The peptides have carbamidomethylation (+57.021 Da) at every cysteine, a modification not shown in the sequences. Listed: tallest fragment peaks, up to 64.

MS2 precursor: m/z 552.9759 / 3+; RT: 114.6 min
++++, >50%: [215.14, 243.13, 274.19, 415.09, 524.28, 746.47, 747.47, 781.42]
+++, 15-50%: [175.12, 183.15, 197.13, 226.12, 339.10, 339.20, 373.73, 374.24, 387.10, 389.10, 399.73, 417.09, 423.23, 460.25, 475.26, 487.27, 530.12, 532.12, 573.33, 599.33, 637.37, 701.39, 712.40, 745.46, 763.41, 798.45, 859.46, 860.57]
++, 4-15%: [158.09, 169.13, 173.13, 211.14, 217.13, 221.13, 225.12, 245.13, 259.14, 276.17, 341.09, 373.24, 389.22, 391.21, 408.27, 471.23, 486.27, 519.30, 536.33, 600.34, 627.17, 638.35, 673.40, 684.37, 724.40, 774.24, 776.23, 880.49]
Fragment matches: [(175.12, "y1 +R"), (274.19, "y2 +V"), (389.22, "y3 +D"), (460.25, "y4 +A"), (573.33, "y5 +L"), (701.39, "y6 +Q"), (798.45, "y7 +P"), (399.73, "y7++"), (599.33, "b5"), (712.40, "b6 +I"), (859.46, "b7 +F"), (158.09, "y1-NH3"), (684.37, "y6-NH3"), (781.42, "y7-NH3"), (391.21, "y7-NH3++"), (339.20, "int(PQL)"), (471.23, "int(PMLE)"), (486.27, "int(IFPQ)")]
Sequences that fit:
* KPMLEIFPQLADVR [99%]
Molecular formula: C76H125N19O20S
Monoisotopic mass: 1655.9069 Da
Precursor mass error: -0.6 ppm
Share of listed intensity explained: 33%
Neutral mass: 1655.906 Da

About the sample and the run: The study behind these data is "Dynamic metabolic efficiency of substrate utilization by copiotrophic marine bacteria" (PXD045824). Organisms in this study: Alteromonas macleodii and Ruegeria pomeroyi DSS-3. Sample conditions: strain: DSS-3; material: cells; medium: acetate. Peptides were produced with trypsin as the protease. Data were collected on Orbitrap Fusion.